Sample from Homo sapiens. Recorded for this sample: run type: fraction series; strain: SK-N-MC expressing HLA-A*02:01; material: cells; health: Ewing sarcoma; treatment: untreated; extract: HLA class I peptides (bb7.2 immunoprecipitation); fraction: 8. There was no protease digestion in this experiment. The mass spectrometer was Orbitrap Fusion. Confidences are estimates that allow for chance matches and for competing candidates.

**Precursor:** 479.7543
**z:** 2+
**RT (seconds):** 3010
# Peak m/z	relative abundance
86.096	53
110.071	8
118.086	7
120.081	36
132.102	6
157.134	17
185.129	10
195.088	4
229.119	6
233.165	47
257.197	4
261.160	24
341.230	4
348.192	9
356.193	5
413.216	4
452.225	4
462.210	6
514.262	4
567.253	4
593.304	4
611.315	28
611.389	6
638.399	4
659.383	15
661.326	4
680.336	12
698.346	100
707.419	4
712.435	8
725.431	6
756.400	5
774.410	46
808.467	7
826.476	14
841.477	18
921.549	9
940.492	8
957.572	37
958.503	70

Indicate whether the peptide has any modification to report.
Nope.

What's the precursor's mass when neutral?
In daltons, 957.494, from (m/z − 1.00728) × 2.

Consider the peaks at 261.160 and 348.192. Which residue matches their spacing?
Observed difference: 87.032. Matching residue: serine (S). Residue mass: 87.032.

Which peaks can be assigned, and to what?
86.10: imm. L/I; 110.07: imm. H; 120.08: imm. F; 132.10: y1; 195.09: internal-GH; 233.17: a2; 261.16: b2; 348.19: b3; 356.19: y3; 413.22: y4; 514.26: y5; 593.30: y6-H2O; 611.32: y6; 680.34: y7-H2O; 698.35: y7; 958.50: precursor

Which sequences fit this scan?
FISPTGHSL - confident, 99%

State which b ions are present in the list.
b2 and b3.

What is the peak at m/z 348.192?
Peak m/z 348.192 -> b3: the first 3 residues (FIS), charge 1+.

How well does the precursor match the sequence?
The calculated m/z is 479.7533, so the error is +2.2 ppm.

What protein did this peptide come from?
Neuronal-specific septin-3 (SEPTIN3, Q9UH03), residues 177 to 185 (shared; other genes: 2).